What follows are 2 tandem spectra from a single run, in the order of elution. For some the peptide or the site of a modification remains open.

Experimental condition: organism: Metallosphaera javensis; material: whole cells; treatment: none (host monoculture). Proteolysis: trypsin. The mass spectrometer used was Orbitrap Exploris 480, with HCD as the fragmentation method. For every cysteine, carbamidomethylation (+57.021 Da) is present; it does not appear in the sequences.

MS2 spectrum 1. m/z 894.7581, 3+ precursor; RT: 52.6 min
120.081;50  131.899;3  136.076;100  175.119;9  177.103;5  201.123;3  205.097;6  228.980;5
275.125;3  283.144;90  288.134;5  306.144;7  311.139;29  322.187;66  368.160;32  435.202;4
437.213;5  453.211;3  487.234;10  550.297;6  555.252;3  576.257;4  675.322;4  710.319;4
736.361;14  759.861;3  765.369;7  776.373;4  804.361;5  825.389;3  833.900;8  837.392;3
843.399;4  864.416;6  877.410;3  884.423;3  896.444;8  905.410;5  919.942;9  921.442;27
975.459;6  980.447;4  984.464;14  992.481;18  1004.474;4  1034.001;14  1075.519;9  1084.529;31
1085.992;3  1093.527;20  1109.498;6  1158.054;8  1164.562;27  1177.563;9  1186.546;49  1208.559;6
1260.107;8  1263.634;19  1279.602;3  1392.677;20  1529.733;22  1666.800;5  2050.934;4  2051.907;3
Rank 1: unknown

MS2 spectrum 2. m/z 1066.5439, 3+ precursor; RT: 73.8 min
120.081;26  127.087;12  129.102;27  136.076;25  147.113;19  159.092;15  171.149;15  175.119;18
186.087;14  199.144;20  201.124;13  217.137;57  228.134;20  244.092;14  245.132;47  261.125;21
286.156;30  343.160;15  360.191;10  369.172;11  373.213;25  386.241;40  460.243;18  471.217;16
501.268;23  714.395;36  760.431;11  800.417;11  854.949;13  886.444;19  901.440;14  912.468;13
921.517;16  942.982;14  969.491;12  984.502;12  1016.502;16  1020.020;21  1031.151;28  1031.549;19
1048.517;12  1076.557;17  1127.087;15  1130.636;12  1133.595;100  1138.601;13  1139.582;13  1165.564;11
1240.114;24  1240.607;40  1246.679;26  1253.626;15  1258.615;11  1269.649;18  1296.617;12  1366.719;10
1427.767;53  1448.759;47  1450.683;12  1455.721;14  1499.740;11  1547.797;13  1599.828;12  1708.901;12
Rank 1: MLVDSLGDITITNDGATLLDKMDLQHPAAK via the M+1 peak, probability 0.90
Explained peaks:
mz,ion
217.137,a2
245.132,b2
386.241,y4
129.102,y1-H2O
1020.020,y19²⁺
147.113,y1
1269.649,y24²⁺
1076.557,y20²⁺
1127.087,y21²⁺
1253.626,y11
244.092,int. DGA
854.949,y16²⁺
201.124,y2-NH3
912.468,y17²⁺
1138.601,y10
1708.901,y16
969.491,y18²⁺
1366.719,y12